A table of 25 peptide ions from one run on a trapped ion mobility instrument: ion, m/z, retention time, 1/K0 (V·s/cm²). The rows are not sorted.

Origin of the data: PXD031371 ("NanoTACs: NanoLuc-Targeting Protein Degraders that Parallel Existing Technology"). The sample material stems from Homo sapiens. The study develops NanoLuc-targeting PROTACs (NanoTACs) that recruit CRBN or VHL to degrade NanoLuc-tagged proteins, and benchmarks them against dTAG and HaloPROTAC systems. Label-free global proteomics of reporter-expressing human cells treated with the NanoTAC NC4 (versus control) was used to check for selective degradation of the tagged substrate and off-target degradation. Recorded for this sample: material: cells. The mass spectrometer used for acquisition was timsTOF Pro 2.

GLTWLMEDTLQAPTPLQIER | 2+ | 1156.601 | 109.0 min | 1.234
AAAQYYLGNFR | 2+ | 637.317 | 71.7 min | 0.904
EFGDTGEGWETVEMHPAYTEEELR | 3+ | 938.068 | 91.3 min | 0.994
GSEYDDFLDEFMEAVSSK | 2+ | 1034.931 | 115.4 min | 1.155
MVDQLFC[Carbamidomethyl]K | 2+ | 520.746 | 62.3 min | 0.831
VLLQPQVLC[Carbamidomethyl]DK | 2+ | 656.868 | 72.4 min | 0.954
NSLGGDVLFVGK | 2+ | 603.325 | 77.9 min | 0.893
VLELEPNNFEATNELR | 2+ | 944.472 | 88.3 min | 1.089
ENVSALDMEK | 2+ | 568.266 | 50.5 min | 0.866
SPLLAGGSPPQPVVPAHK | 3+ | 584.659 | 63.2 min | 0.807
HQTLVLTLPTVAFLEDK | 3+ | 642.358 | 103.6 min | 0.952
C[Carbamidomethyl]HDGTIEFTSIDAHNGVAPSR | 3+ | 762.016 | 61.9 min | 0.966
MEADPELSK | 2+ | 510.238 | 41.2 min | 0.804
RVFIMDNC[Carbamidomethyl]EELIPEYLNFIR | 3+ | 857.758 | 109.7 min | 1.063
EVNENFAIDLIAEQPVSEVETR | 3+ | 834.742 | 103.2 min | 0.951
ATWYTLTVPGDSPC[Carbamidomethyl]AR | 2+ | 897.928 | 88.0 min | 1.056
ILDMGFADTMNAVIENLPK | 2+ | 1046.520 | 114.4 min | 1.198
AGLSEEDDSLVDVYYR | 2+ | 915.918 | 88.2 min | 1.088
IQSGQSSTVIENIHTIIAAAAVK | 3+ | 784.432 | 100.2 min | 0.961
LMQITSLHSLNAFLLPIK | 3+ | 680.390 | 106.8 min | 0.942
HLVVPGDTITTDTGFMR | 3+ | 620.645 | 83.6 min | 0.935
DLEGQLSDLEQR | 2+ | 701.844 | 82.3 min | 0.966
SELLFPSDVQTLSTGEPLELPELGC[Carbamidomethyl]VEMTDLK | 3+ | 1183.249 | 113.9 min | 1.112
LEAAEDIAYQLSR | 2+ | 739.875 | 84.4 min | 0.967
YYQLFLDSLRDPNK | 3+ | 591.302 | 88.4 min | 0.855